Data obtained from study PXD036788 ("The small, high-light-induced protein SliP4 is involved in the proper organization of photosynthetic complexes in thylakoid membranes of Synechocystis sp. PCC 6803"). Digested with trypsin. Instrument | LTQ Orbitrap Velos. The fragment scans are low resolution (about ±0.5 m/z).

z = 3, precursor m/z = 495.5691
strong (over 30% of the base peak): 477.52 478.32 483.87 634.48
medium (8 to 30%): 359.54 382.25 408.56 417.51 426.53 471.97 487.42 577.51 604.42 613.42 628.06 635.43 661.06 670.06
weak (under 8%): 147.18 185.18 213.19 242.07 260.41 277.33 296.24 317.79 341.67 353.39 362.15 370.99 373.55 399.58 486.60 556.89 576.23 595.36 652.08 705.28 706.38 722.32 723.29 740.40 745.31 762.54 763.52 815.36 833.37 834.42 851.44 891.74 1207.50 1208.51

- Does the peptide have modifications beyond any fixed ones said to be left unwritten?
  Yes, the peptide is modified: oxidation on M5.

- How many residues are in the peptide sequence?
  Number of residues: 12.

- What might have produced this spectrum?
  ETTDM(ox)EQFNLLK (99%)

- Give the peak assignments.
    147.18 y1
  213.19 b2-H2O
  260.41 y2
  317.79 y5++
  353.39 b6-H2O++
  362.15 b6++
  417.51 b7-H2O++
  426.53 b7++
  487.42 y4
  576.23 b5-H2O
  577.51 y9++
  604.42 b10-H2O++
  613.42 b10++
  628.06 y10++
  634.48 y5
  635.43 y5 isotope
  661.06 b11-H2O++
  670.06 b11++
  705.28 b6-H2O
  706.38 b6-H2O isotope
  723.29 b6
  762.54 y6
  763.52 y6 isotope
  833.37 b7-H2O
  834.42 b7-H2O isotope
  851.44 b7
  1207.50 b10-H2O